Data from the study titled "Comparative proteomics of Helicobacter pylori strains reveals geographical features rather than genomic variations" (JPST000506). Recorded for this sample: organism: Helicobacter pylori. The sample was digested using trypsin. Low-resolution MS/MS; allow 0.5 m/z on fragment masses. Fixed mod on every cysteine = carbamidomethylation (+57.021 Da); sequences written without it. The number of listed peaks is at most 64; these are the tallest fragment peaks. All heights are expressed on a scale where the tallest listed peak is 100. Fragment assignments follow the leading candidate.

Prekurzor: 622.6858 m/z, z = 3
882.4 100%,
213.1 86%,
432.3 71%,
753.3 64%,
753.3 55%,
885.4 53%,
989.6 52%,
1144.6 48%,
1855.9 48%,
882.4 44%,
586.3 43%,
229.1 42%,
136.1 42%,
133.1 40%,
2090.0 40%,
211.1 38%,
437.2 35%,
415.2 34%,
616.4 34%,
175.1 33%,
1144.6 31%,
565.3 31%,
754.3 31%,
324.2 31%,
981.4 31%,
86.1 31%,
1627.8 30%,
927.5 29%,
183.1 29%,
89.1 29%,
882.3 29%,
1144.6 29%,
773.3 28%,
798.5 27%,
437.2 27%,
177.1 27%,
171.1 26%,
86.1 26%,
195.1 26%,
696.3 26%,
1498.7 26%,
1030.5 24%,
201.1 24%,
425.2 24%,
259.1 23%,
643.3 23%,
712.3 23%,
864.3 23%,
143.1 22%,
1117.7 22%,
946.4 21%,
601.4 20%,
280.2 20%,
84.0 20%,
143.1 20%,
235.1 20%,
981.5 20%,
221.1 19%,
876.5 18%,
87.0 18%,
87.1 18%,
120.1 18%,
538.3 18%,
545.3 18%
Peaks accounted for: {"213.1": "y2", "211.1": "b2", "324.2": "b3", "86.1": "imm. L/I", "183.1": "a2", "195.1": "y2-H2O", "601.4": "b11(2+)", "545.3": "b10(2+)"}
Candidate peptides:
  IPLKTPPLMPLIGANPPP	0.60